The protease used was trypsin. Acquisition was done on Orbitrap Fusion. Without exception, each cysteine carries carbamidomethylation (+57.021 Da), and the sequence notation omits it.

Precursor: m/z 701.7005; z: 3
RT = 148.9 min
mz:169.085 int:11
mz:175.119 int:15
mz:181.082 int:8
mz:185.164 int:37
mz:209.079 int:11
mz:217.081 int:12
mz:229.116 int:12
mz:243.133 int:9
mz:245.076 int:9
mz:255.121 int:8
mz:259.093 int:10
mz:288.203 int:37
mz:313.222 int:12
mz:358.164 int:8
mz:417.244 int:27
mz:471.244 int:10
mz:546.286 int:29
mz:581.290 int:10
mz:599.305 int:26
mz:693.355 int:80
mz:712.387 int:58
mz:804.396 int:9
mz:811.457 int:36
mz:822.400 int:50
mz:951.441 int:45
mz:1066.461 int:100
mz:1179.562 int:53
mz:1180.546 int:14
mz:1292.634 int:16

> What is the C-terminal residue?
That is arginine (R).

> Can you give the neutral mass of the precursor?
In daltons, 2102.080, from (m/z − 1.00728) × 3.

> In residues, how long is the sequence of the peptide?
Residue count: 18.

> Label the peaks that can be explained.
y1 +R 175.119 | y2 +L 288.203 | y3 +E 417.244 | y4 +E 546.286 | y5 +F 693.355 | y6 +E 822.400 | y7 +E 951.441 | y8 +D 1066.461 | y9 +L 1179.562 | y10 +L 1292.634 | b7 712.387 | b8 +V 811.457 | y6-H2O 804.396 | a2 185.164 | int DE-CO 217.081 | int EV 229.116 | int LE 243.133 | int DE 245.076 | int EE 259.093 | int LEEV 471.244

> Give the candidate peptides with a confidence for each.
IVGALEEVLLDEEFEELR
Match confidence: secure, 99%

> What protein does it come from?
ADP-ribosylation factor-like protein 2-binding protein (CHLRE_19g751247v5, A0A2K3CNH1), residues 41 to 58.